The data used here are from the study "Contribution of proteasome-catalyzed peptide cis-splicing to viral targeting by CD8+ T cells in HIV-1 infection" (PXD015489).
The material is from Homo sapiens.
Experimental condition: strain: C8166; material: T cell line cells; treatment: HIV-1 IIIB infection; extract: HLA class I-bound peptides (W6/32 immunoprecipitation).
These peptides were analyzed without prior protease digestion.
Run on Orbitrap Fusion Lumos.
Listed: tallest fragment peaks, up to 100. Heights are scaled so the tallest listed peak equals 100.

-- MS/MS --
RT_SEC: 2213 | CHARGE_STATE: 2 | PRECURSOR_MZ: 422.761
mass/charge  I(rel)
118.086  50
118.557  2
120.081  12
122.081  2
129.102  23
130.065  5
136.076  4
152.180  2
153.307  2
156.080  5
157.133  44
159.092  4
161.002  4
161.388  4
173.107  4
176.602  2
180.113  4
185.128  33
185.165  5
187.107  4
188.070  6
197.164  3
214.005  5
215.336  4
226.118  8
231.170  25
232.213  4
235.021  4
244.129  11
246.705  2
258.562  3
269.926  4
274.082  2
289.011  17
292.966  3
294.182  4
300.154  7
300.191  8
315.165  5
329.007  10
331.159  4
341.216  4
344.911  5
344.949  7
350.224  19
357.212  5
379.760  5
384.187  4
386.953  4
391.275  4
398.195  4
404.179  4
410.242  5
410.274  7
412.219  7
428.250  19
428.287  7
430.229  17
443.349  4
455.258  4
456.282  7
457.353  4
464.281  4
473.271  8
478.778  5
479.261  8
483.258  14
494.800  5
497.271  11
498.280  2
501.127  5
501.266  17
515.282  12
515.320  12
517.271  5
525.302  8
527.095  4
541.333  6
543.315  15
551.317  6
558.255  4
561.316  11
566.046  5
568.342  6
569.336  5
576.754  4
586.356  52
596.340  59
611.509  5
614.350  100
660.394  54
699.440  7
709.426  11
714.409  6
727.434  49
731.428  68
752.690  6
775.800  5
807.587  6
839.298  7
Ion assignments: 118.086: y1, 157.133: a2, 185.128: b2, 187.107: internal-SV, 231.170: y2, 244.129: internal-DK, 300.154: b3, 300.191: internal-SVL, 315.165: internal-ADK, 331.159: internal-DKS, 357.212: y7-H2O++, 410.242: b4-H2O, 428.250: b4, 428.287: internal-KSVL, 430.229: internal-DKSV, 497.271: b5-H2O, 515.282: b5, 586.356: a6, 596.340: b6-H2O, 614.350: b6, 660.394: y6, 699.440: a7, 709.426: b7-H2O, 714.409: y7-NH3, 727.434: b7, 731.428: y7
Suggested sequence: LADKSVLV
Reliability: secure, 99%
Calculated monoisotopic mass: 843.5066 Da
Share of listed intensity explained: 60%
Backbone bonds with an ion: 7 of 7
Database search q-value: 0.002
From protein: Condensin complex subunit 1 (NCAPD2, Q15021)
Taxon: Homo sapiens
Residues the ladder does not order: none